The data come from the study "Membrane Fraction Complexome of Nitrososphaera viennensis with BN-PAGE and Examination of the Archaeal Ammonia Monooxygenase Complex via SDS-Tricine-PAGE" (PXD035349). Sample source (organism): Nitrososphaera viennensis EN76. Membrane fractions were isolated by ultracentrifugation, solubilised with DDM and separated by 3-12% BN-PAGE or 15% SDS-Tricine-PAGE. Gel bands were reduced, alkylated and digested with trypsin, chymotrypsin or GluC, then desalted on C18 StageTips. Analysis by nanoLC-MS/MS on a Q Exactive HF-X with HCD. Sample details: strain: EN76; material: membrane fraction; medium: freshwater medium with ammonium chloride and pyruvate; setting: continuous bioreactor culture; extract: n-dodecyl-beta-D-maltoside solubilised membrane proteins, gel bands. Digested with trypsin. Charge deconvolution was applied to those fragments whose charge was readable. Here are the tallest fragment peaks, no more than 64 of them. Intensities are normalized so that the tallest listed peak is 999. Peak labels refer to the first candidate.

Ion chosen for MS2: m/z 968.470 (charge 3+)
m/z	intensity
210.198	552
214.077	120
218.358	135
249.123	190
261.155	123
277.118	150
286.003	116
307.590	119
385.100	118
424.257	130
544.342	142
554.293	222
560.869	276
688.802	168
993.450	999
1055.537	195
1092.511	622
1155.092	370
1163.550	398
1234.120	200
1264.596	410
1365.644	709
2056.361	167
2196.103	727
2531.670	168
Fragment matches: 2196.103 y21 | 1155.092 y22++ | 1234.120 y24++ | 249.123 a2 | 277.118 b2 | 544.342 y5 | 261.155 y2
Plausible peptides:
1) FEC[Carbamidomethyl]GTISGGEGPLRPGHYDTDIGILNK, probability 60%